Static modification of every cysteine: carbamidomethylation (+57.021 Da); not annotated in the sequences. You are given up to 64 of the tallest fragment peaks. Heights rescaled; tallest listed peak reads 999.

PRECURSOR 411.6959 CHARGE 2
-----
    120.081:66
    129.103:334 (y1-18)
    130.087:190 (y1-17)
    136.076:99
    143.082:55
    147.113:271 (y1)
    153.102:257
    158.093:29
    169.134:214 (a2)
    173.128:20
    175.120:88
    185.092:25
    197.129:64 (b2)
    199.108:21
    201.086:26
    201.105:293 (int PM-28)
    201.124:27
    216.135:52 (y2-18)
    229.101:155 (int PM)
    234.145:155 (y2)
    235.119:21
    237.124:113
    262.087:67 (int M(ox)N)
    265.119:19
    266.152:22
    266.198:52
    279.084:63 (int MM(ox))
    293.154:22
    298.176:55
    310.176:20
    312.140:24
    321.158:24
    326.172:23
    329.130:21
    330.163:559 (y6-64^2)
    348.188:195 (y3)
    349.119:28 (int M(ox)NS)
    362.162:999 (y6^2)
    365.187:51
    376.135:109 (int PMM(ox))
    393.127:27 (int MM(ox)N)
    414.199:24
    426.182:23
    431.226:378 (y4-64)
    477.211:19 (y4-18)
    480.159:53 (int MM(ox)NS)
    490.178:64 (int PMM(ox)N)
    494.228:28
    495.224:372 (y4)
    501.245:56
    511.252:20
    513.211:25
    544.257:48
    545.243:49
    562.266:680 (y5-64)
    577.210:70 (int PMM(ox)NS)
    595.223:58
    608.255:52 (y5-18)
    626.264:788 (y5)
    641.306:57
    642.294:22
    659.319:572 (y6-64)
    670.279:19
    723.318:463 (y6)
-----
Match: VPMM(ox)NSK
Assignment confidence: very high
Mods: oxidation on M4
Calculated mass: 821.3775 Da
Error: -0.4 ppm
Matched intensity: 82%
Bond coverage: 6 of 6
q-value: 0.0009
Protein: Plasma protease C1 inhibitor (SERPING1, P05155)
Position in protein: 322-328
Precursor neutral mass: 821.377 Da
Order not fixed by the main ion series: none

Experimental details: The sample under study is from Homo sapiens. Sample conditions: material: serum; clinical group: HLA-conferred type 1 diabetes risk. Enzymatic digestion was performed using trypsin. MS instrument: Q Exactive HF | fragmentation: HCD.